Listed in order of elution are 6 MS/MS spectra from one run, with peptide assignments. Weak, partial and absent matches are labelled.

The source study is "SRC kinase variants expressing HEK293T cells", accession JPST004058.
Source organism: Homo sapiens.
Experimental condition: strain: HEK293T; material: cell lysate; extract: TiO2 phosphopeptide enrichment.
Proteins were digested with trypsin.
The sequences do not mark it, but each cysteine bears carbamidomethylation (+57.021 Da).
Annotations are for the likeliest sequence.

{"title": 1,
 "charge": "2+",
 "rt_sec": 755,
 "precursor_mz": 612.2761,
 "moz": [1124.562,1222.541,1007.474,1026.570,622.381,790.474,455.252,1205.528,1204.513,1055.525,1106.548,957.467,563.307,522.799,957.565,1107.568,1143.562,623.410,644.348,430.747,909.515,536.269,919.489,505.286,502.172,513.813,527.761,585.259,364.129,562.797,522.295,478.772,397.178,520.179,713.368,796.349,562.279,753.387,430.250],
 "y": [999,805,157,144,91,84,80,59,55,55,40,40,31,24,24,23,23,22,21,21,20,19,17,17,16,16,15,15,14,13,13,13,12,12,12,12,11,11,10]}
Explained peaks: 644.348 is y5, 1007.474 is y8, 713.368 is y6-98, 397.178 is y6-18^2+, 455.252 is y8-98^2+
ID: SEPVS[+79.9663]PSRER 85%; SEPVSPS[+79.9663]RER 5%
Too few site-determining ions to place the modification firmly.

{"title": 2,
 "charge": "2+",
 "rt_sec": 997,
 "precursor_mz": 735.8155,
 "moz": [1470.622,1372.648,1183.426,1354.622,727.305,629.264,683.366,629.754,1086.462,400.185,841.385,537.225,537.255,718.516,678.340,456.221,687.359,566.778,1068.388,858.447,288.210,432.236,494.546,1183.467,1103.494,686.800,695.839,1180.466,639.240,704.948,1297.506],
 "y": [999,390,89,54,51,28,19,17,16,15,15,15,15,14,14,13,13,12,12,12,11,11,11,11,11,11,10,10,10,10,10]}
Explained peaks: 629.264 is y10^2+, 400.185 is b4, 1068.388 is b9, 1183.426 is b10, 858.447 is y7-98, 841.385 is b8-98, 727.305 is precursor-17^2+, 1470.622 is precursor
ID: NVADDTRS[+79.9663]EDLR 60%; NVADDT[+79.9663]RSEDLR 30%
Too few site-determining ions to place the modification firmly.

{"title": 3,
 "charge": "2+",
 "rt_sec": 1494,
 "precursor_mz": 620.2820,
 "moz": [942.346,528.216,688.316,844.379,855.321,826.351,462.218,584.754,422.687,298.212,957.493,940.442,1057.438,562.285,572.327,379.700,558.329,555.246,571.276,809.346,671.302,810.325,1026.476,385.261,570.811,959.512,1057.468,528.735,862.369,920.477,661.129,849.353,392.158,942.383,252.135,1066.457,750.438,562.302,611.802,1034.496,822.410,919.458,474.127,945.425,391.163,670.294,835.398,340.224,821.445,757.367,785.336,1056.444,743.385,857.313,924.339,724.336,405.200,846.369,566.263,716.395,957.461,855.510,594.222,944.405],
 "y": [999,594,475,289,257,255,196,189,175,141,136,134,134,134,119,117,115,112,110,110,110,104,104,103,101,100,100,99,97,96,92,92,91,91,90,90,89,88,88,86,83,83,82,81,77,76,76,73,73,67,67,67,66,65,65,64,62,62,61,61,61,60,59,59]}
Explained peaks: 405.200 is y3, 462.218 is y4, 688.316 is y6, 855.321 is y7, 942.346 is y8, 528.216 is y9^2+, 584.754 is y10^2+, 298.212 is b3, 670.294 is y6-18, 844.379 is y8-98, 924.339 is y8-18, 422.687 is y8-98^2+, 957.461 is y9-98
ID: ALLSS[+79.9663]PEGEEK 98%

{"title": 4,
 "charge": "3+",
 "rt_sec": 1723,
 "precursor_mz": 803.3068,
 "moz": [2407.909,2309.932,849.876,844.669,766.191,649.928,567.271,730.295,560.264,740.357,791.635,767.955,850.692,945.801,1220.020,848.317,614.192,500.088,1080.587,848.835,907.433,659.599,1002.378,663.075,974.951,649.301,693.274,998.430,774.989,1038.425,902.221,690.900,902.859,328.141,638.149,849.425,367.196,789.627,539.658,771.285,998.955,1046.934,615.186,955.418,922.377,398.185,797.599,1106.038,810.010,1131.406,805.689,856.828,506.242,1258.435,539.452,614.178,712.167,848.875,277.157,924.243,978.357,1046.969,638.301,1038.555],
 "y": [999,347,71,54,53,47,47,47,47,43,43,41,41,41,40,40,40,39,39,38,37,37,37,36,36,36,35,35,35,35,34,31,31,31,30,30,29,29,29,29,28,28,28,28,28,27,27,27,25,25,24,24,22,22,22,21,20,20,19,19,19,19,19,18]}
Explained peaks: 506.242 is y4, 740.357 is y6, 567.271 is y9^2+, 848.875 is y14^2+, 1038.425 is y17^2+, 500.088 is b4, 712.167 is b6, 924.243 is b8, 1002.378 is b17^2+, 1131.406 is b19^2+, 1046.934 is y18-98^2+, 614.192 is b6-98, 902.859 is b16-98^2+, 2407.909 is precursor
ID: GCDS[+79.9663]PDPDTSYVLT[+79.9663]PHTEEK 80%; GCDS[+79.9663]PDPDTSY[+79.9663]VLTPHTEEK 5%
Too few site-determining ions to place the modification firmly.

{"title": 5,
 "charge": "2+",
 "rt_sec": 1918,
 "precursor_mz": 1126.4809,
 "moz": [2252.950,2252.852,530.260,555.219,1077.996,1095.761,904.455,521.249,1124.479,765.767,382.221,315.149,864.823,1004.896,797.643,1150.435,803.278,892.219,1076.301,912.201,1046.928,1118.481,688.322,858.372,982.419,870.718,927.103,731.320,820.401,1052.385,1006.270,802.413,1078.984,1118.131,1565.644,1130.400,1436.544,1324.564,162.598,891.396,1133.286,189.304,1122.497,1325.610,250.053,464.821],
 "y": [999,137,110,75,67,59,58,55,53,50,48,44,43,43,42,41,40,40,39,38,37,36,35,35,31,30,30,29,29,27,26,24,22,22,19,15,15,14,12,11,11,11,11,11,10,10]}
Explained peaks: 530.260 is y4, 688.322 is y6, 315.149 is b2, 858.372 is b9, 555.219 is b5-17
ID: QWEAGSAGAAS[+79.9663]PEELASPEER 50%; QWEAGSAGAASPEELAS[+79.9663]PEER 5%
Too few site-determining ions to place the modification firmly.

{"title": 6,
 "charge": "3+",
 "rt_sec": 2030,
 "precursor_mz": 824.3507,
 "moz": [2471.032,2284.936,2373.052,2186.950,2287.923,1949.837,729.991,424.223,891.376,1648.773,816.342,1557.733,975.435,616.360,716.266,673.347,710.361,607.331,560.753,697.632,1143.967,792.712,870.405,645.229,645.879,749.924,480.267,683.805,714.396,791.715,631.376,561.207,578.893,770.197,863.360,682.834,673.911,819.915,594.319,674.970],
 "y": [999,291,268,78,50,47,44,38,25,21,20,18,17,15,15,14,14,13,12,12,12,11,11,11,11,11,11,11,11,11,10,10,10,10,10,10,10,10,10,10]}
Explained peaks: 870.405 is y8, 1557.733 is y15, 891.376 is y17^2+, 1949.837 is y19, 975.435 is y19^2+, 2284.936 is y22, 2186.950 is y22-98, 424.223 is b5-98, 816.342 is b9-98, 2471.032 is precursor, 561.207 is int(PAS[+79.9663]PAG)
ID: VSPAS[+79.9663]PAGS[+79.9663]PSADFAVHGESLGDR 40%; VS[+79.9663]PASPAGS[+79.9663]PSADFAVHGESLGDR 20%
Too few site-determining ions to place the modification firmly.